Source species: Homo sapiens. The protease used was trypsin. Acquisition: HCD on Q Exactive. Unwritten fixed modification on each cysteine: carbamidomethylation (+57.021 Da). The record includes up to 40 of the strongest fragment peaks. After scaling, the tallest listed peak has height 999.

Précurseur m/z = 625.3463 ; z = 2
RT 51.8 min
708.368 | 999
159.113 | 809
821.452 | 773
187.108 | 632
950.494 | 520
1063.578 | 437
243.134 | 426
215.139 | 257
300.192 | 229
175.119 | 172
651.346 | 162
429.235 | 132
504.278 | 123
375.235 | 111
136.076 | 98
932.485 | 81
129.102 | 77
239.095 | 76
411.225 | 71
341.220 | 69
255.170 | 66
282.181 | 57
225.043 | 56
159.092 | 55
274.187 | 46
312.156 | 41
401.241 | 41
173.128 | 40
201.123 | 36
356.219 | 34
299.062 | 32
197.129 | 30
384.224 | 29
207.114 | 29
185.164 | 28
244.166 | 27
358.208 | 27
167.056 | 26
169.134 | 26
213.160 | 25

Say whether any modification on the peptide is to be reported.
None.

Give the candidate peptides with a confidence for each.
1. SVLELGFETVR (confidence 99%)

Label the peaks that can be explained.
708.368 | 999 [y6]
159.113 | 809 [a2]
821.452 | 773 [y7]
187.108 | 632 [b2]
950.494 | 520 [y8]
1063.578 | 437 [y9]
243.134 | 426 [int LE]
215.139 | 257 [int LE-CO]
300.192 | 229 [b3]
175.119 | 172 [y1]
651.346 | 162 [y5]
429.235 | 132 [b4]
504.278 | 123 [y4]
375.235 | 111 [y3]
136.076 | 98 [unknown]
932.485 | 81 [y8-H2O]
129.102 | 77 [unknown]
239.095 | 76 [unknown]
411.225 | 71 [y7++]
341.220 | 69 [unknown]
255.170 | 66 [unknown]
282.181 | 57 [b3-H2O]
225.043 | 56 [unknown]
159.092 | 55 [unknown]
274.187 | 46 [y2]
312.156 | 41 [unknown]
401.241 | 41 [a4]
173.128 | 40 [int TV-CO]
201.123 | 36 [int TV]
356.219 | 34 [int LEL]
299.062 | 32 [unknown]
197.129 | 30 [unknown]
384.224 | 29 [unknown]
207.114 | 29 [unknown]
185.164 | 28 [int VL-CO]
244.166 | 27 [unknown]
358.208 | 27 [y3-NH3]
167.056 | 26 [unknown]
169.134 | 26 [unknown]
213.160 | 25 [int VL]

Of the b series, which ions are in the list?
b2, b3 and b4.

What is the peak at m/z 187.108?
m/z 187.108 represents b2, namely the first 2 residues (SV), charge 1+.

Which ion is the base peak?
m/z 708.368 is y6: the last 6 residues (GFETVR), charge 1+.